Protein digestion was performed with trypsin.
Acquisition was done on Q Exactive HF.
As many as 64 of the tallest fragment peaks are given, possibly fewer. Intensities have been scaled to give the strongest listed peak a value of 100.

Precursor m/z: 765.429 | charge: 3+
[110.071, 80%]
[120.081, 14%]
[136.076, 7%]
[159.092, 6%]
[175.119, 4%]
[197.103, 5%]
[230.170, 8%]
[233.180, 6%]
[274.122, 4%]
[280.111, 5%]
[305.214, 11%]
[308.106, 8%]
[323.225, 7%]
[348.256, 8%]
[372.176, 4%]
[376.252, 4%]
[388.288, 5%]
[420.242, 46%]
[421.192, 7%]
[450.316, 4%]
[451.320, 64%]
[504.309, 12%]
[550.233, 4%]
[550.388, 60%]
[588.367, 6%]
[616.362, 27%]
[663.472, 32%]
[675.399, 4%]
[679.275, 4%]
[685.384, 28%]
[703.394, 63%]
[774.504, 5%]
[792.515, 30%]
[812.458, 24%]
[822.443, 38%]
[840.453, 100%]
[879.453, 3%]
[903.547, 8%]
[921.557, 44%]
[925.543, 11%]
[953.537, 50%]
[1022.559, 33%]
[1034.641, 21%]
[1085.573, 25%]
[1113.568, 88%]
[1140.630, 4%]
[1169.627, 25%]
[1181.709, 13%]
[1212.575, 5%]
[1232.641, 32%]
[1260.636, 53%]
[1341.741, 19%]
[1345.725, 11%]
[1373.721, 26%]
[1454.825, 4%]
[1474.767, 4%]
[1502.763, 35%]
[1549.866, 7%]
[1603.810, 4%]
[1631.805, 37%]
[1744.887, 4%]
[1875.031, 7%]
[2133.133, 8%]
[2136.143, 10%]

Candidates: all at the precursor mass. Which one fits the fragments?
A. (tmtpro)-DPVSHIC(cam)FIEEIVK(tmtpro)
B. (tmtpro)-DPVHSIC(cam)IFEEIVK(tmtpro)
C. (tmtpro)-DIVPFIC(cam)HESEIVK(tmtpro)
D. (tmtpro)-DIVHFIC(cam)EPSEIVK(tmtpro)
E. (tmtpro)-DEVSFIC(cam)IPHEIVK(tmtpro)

Answer: A
The b and y ion matches total 21 for A, 18 for B, 9 for C, 9 for D and 9 for E.

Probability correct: 99%
Assigned peaks:
b_5 840.453
b_7 1113.568
Imm-H 110.071
y_1 451.320
b_4 703.394
y_2 550.388
b_8 1260.636
b_6 953.537
b_1 420.242
y_5 921.557
b_5-H2O 822.443
b_11 1631.805
b_10 1502.763
a_8 1232.641
y_3 663.472
y_4 792.515
b_4-H2O 685.384
b_3 616.362
b_9 1373.721
a_7 1085.573
a_5 812.458
y_6 1034.641
y_8 1341.741
Imm-F 120.081
y_7 1181.709
a_6 925.543
whole tag 305.214
a_9 1345.725
int C(cam)F 308.106
y_5-H2O 903.547
int IC(cam)F 421.192
y_13 1875.031
a_3 588.367
y_4-H2O 774.504
int C(cam)F-CO 280.111
int IC(cam) 274.122
y_9 1454.825
a_10 1474.767
b_12 1744.887
a_4 675.399
int C(cam)FIE 550.233
a_11 1603.810
int IEE 372.176